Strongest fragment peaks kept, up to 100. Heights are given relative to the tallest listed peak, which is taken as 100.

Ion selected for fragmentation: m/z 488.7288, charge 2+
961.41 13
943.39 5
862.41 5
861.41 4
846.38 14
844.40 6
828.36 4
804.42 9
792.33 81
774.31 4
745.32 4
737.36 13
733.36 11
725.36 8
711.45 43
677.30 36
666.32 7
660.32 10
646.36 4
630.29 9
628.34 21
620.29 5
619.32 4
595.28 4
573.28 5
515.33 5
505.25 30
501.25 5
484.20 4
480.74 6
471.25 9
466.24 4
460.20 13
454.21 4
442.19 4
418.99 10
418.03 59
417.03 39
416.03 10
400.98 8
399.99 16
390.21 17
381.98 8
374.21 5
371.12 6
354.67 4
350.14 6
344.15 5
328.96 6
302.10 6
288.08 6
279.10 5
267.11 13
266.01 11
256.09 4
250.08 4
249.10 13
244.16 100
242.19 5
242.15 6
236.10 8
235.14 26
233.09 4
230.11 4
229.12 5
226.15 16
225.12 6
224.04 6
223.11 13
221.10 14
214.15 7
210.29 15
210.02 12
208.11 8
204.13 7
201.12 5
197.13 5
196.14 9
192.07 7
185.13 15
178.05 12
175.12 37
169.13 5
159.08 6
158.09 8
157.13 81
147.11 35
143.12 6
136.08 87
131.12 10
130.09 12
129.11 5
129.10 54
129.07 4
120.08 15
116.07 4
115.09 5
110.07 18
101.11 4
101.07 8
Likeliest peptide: ALDGDMQAR, 0.99
Monoisotopic mass: 975.4444 Da
Precursor mass error: -1.4 ppm
Share of listed intensity explained: 23%
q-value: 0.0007
Observed mass: 975.443 Da
Marked peaks: y(7) at 792.33; a(2) at 157.13; y(1) at 175.12; y(6) at 677.30; y(4) at 505.25; b(2) at 185.13; imm(Q) at 101.07; y(1)-17 at 158.09; internal DGD at 288.08; y(5) at 620.29; imm(R) at 129.11; y(3) at 374.21; y(7)-18 at 774.31

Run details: Digestion: trypsin. Mass spectrometer: Q Exactive HF.